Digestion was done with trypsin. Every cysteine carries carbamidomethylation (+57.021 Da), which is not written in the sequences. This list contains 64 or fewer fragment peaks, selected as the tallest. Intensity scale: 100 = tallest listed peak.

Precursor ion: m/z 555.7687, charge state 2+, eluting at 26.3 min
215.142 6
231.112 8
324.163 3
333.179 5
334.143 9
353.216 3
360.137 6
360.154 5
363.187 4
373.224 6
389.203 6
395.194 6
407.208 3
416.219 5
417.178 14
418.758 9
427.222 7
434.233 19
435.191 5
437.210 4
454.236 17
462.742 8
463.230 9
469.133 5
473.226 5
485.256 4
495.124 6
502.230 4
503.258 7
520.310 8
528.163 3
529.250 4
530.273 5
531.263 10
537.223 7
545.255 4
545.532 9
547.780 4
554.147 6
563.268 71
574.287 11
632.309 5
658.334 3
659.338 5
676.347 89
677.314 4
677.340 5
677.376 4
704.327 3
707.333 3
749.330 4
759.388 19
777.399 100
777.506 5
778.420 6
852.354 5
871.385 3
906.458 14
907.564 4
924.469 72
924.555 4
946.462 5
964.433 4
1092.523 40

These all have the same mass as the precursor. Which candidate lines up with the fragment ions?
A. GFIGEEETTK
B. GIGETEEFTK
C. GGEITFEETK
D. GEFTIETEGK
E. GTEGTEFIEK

D, sequence GEFTIETEGK. b and y ions with a match: 2 for A, 1 for B, 2 for C, 12 for D and 2 for E.

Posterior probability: 99%
Marked peaks: 333.179 = y3 | 334.143 = b3 | 389.203 = y7²⁺ | 416.219 = y4-H2O | 417.178 = b4-H2O | 434.233 = y4 | 435.191 = b4 | 462.742 = y8²⁺ | 473.226 = internal IETE | 545.255 = y5-H2O | 563.268 = y5 | 658.334 = y6-H2O | 659.338 = y6-NH3 | 676.347 = y6 | 677.314 = b6 | 759.388 = y7-H2O | 777.399 = y7 | 906.458 = y8-H2O | 924.469 = y8 | 964.433 = b9